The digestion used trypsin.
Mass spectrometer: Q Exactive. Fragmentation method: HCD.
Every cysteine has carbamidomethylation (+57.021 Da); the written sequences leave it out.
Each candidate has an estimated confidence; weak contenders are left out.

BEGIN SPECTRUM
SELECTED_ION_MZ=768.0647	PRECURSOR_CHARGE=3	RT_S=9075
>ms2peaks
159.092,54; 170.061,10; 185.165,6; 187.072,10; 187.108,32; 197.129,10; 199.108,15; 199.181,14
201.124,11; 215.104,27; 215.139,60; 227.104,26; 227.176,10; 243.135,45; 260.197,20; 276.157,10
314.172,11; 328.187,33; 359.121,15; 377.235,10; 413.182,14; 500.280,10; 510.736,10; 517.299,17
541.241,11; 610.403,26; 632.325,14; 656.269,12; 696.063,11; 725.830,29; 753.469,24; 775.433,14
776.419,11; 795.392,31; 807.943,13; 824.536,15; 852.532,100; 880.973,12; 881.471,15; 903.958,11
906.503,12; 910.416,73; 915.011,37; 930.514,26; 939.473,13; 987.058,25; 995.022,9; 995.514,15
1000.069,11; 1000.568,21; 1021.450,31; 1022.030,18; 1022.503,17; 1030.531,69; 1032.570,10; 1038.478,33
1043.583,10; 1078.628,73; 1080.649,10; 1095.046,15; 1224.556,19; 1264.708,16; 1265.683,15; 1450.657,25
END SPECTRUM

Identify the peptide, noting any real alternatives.
LEAAVRIVPEWQDYDQEIK
Conf.: 0.99

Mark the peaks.
852.532 b8, 910.416 y7, 1078.628 b10, 1030.531 y17++, 215.139 a2, 159.092 imm(W), 243.135 b2, 1038.478 y8, 795.392 y6, 1021.450 y8-NH3, 725.830 y11++, 227.104 internal-PE, 1450.657 y11, 753.469 b7, 260.197 y2, 1224.556 y9, 517.299 y4, 1264.708 b11, 824.536 a8, 1095.046 y18++, 199.108 internal-PE-CO, 632.325 y5, 413.182 internal-PEW, 656.269 internal-PEWQD, 314.172 b3, 541.241 internal-PEWQ, 377.235 b7++, 197.129 internal-VP, 510.736 y8-H2O++

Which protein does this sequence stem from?
UDP-glucose:glycoprotein glucosyltransferase 1 (Uggt1, Q6P5E4), residues 1503 to 1521.

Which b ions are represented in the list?
b2, b3, b7, b8, b10 and b11.